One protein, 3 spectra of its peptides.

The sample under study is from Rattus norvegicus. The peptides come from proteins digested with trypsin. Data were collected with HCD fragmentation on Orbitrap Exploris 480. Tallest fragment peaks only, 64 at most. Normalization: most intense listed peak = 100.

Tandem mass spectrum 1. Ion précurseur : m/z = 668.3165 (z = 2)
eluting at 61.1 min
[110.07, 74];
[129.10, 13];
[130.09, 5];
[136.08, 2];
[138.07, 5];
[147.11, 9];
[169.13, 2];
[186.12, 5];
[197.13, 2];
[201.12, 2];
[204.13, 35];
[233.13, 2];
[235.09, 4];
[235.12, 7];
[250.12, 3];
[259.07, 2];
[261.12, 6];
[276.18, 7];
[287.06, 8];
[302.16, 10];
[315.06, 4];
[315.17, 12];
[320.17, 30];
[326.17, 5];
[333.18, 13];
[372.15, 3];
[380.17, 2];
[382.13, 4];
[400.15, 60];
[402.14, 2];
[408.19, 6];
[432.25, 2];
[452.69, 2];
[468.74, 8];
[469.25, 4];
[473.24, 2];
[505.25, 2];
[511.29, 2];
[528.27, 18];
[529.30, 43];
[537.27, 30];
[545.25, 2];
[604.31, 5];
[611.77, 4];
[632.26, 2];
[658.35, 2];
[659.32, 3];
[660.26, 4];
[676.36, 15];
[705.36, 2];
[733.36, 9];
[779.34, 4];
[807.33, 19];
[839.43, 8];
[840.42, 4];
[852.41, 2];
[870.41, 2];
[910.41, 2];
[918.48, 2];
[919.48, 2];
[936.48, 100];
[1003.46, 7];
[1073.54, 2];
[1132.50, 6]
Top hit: LC[Methylthio]HPYFPVEGK
Probability correct: 0.99
Fragment assignments: y8+ = 936.48, H immonium = 110.07, b3+ = 400.15, y5+ = 529.30, y2+ = 204.13, y9++ = 537.27, b6+ = 807.33, y9-H2O++ = 528.27, y6+ = 676.36, y3+ = 333.18, y1-H2O+ = 129.10, y3-H2O+ = 315.17, int PYFPVE = 733.36, y1+ = 147.11, y7+ = 839.43, y8++ = 468.74, int C[Methylthio]H = 287.06, b8+ = 1003.46, int HP = 235.12, int PYF = 408.19, b9+ = 1132.50, int PY = 261.12, int PVE = 326.17, y2-H2O+ = 186.12, y1-NH3+ = 130.09, int PYFPV = 604.31, y10++ = 611.77, b3-H2O+ = 382.13, b5+ = 660.26, a6+ = 779.34, a2+ = 235.09, a3+ = 372.15, int PY-CO = 233.13, y5-H2O+ = 511.29, int PV = 197.13, y9+ = 1073.54, y6-H2O+ = 658.35, y8-H2O+ 13C = 919.48, int C[Methylthio]H-CO = 259.07, int PYFP = 505.25, y4+ = 432.25, int FPVE = 473.24, Y immonium = 136.08, b7++ = 452.69, int HPYF = 545.25, y8-H2O+ = 918.48, int PV-CO = 169.13

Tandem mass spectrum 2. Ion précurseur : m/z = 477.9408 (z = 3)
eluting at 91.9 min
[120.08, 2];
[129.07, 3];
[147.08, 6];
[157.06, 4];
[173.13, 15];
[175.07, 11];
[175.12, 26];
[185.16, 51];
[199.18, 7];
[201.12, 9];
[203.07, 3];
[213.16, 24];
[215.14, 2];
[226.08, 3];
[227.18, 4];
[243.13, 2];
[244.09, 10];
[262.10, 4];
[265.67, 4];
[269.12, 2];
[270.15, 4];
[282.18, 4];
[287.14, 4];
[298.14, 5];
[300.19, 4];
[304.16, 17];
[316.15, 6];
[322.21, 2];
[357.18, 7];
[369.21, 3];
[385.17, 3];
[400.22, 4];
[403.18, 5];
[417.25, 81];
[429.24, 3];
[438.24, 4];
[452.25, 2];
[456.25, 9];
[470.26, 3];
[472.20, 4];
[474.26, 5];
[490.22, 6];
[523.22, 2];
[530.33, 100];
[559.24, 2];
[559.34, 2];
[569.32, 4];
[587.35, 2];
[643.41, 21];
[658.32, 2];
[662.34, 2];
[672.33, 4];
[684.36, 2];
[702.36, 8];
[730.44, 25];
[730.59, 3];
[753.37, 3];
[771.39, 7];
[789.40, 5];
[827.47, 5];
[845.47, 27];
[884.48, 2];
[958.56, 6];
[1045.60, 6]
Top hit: VISSSLDSLILER
Probability correct: 0.99
Fragment assignments: y4+ = 530.33, y3+ = 417.25, a2+ = 185.16, y7+ = 845.47, y1+ = 175.12, y6+ = 730.44, b2+ = 213.16, y5+ = 643.41, y2+ = 304.16, int IS-CO = 173.13, int SS = 175.07, int SSS-H2O = 244.09, int IS = 201.12, b5-H2O+ = 456.25, b7+ = 702.36, int LI-CO = 199.18, b8-H2O+ = 771.39, int SS-CO = 147.08, int SLD = 316.15, y8+ = 958.56, y9+ = 1045.60, y7-H2O+ = 827.47, int SSLD = 403.18, b5+ = 474.26, int SLD-H2O = 298.14, b8+ = 789.40, int SS-H2O = 157.06, y3-NH3+ = 400.22, int SSS = 262.10, b3+ = 300.19, y4++ = 265.67, y2-NH3+ = 287.14, b3-H2O+ = 282.18, b6-H2O+ = 569.32, int LI = 227.18, int DS = 203.07, b4-H2O+ = 369.21, a6+ = 559.34, int LE = 243.13, b7-H2O+ = 684.36, int LE-CO = 215.14, y5++ = 322.21, b6+ = 587.35, b9-H2O+ = 884.48

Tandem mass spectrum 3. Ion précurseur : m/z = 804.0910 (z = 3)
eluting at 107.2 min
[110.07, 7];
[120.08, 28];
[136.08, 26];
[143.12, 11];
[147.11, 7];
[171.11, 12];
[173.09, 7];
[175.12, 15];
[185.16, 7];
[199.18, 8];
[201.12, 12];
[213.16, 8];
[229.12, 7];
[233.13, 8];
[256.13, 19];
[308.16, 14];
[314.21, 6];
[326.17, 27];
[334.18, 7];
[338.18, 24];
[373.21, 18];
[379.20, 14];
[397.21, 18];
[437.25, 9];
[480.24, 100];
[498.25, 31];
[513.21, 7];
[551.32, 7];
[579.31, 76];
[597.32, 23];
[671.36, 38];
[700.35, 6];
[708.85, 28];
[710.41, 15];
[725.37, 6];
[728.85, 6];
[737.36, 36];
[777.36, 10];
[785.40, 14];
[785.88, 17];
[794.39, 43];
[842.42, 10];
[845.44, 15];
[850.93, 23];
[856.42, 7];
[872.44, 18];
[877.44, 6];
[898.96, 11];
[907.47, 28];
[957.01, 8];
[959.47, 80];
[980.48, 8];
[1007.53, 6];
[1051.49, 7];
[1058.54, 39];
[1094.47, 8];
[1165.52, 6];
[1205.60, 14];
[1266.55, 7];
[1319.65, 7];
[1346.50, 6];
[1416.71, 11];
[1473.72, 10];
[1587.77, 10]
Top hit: [Gln->pyro-Glu]-QITATVLINGPNFVSSNPHVYR
Probability correct: 0.99
Fragment assignments: y8+ = 959.47, b6-H2O+ = 579.31, y14++ = 794.39, y9+ = 1058.54, y5+ = 671.36, y13++ = 737.36, b5+ = 498.25, y16++ = 907.47, y12++ = 708.85, F immonium = 120.08, b3+ = 326.17, Y immonium = 136.08, y2+ = 338.18, y15++ = 850.93, b6+ = 597.32, b4+ = 397.21, int TATV = 373.21, y7+ = 872.44, y14-NH3++ = 785.88, b7+ = 710.41, y1+ = 175.12, y6+ = 785.40, b4-H2O+ = 379.20, y10+ = 1205.60, b3-H2O+ = 308.16, int TV = 201.12, y16-NH3++ = 898.96, y12+ = 1416.71, y15-NH3++ = 842.42, y13+ = 1473.72, y14+ = 1587.77, y3+ = 437.25, int VL = 213.16, y17++ = 957.01, H immonium = 110.07, int FVS = 334.18, int VL-CO = 185.16, int TA = 173.09, y11+ = 1319.65, int TVL = 314.21, y18++ = 1007.53, y12-NH3++ = 700.35, y13-NH3++ = 728.85

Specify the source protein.
Bile acid-CoA:amino acid N-acyltransferase (Baat, Q63276).

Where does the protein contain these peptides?
LCHPYFPVEGK (107-117), VISSSLDSLILER (118-130), QITATVLINGPNFVSSNPHVYR (250-271).

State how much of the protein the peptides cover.
The sequence coverage is 46 of 420 residues, equal to 11%.